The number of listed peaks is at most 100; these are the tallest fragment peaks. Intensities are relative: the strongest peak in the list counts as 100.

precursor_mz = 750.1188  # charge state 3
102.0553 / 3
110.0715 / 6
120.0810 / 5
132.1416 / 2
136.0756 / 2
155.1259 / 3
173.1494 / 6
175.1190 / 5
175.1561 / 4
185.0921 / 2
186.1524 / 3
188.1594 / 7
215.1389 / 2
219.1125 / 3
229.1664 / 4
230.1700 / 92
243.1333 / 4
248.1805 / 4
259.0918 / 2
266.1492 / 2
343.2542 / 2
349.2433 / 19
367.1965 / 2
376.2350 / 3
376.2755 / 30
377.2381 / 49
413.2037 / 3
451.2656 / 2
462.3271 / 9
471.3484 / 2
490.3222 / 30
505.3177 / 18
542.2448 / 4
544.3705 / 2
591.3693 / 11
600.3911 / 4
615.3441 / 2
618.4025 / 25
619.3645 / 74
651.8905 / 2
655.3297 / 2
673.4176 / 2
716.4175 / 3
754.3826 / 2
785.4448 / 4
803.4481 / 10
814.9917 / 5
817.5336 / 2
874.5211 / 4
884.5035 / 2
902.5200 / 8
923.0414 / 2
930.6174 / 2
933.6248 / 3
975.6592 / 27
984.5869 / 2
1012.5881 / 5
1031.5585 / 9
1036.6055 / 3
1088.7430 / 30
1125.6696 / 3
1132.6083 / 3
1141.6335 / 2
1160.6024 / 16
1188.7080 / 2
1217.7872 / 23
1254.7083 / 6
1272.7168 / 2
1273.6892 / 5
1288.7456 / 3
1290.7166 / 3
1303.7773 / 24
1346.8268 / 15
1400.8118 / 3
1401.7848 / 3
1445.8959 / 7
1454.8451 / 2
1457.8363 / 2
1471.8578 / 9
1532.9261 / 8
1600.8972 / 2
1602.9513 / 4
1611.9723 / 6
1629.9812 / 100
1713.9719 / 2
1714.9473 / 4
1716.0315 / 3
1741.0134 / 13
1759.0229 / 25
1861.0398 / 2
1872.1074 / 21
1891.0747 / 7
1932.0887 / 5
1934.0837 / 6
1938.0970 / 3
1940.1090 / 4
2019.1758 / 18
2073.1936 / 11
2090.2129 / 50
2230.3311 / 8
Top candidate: (+229.16)-FIEPSVEEIK(+229.16)LEK(+229.16) - 99%
Formula: C96[13C]12H177N18[15N]3O29
Theoretical neutral mass: 2247.3335 Da
Precursor mass error: +0.5 ppm
Intensity explained: 72%
Cleavages seen: 12 of 12
Observed mass: 2247.335 Da
Order not fixed by the main ion series: none
Fragment annotation: {"y10": 1629.9812, "cleaved tag": 230.1700, "b3": 619.3645, "b1": 377.2381, "y5": 1088.7430, "y1": 376.2755, "b2": 490.3222, "y4": 975.6592, "y3": 618.4025, "y11": 1759.0229, "y6": 1217.7872, "y12": 1872.1074, "a1": 349.2433, "y2": 505.3177, "b8": 1160.6024, "y7": 1346.8268, "y11-H2O": 1741.0134, "a3": 591.3693, "b5": 803.4481, "b7": 1031.5585, "a2": 462.3271, "b6": 902.5200, "y9": 1532.9261, "y8": 1445.8959, "y10-H2O": 1611.9723, "immonium F": 120.0810, "b9": 1273.6892, "y3-H2O": 600.3911, "b5-H2O": 785.4448, "int(IE)": 243.1333, "a6": 874.5211, "int(PSVEE)": 542.2448, "immonium E": 102.0553, "int(EPSV)": 413.2037, "b4": 716.4175, "a8": 1132.6083, "int(IE-CO)": 215.1389, "int(PSVEEI)": 655.3297, "int(PS)": 185.0921, "int(IK(+229.16))": 471.3484, "int(EE)": 259.0918, "b6-H2O": 884.5035}

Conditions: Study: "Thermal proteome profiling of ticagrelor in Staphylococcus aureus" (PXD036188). Species: Staphylococcus aureus. Digestion protease: trypsin. These spectra were measured on Q Exactive.